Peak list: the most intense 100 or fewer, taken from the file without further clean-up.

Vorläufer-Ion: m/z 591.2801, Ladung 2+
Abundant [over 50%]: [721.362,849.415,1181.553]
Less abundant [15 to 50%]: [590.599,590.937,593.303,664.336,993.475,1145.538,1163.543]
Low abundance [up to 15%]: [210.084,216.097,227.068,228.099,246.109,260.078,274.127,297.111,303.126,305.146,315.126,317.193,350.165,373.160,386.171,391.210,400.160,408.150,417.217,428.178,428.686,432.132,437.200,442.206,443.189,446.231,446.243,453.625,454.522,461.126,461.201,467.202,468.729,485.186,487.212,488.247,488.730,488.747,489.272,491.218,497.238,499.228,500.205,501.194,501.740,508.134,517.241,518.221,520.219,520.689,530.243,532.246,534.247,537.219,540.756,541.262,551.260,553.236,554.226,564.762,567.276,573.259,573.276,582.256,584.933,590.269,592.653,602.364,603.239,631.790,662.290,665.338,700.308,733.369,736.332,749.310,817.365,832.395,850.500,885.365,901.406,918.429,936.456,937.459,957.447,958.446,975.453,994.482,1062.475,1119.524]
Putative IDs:
  TSGSQGAFEAAR, probability 0.99
Elemental formula: C48H76N16O19
Monoisotopic mass: 1180.5473 Da
Backbone bonds with an ion: 9 of 11
From protein: Glutamate 5-kinase (proB, B8GYI6)
Protein's organism: Caulobacter vibrioides
Precursor neutral mass: 1180.546 Da
Residues whose order the peaks leave open: A10-R12
Assigned peaks: 317.193 -> y3, 446.231 -> y4, 593.303 -> y5, 664.336 -> y6, 721.362 -> y7, 849.415 -> y8, 936.456 -> y9, 468.729 -> y9++, 993.475 -> y10, 497.238 -> y10++, 540.756 -> y11++, 246.109 -> b3, 461.201 -> b5, 518.221 -> b6, 736.332 -> b8, 832.395 -> y8-NH3, 918.429 -> y9-H2O, 975.453 -> y10-H2O, 488.730 -> y10-NH3++, 1062.475 -> y11-H2O, 532.246 -> y11-NH3++, 228.099 -> b3-H2O, 315.126 -> b4-H2O, 443.189 -> b5-H2O, 500.205 -> b6-H2O, 501.194 -> b6-NH3, 1181.553 -> precursor, 216.097 -> int. SQ, 541.262 -> y11++ iso1, 665.338 -> y6 iso1, 937.459 -> y9 iso1, 994.482 -> y10 iso1

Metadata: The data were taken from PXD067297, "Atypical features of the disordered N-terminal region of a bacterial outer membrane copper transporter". The biological material was derived from Caulobacter vibrioides NA1000. Proteolysis was carried out with trypsin. Instrument of acquisition: timsTOF Pro.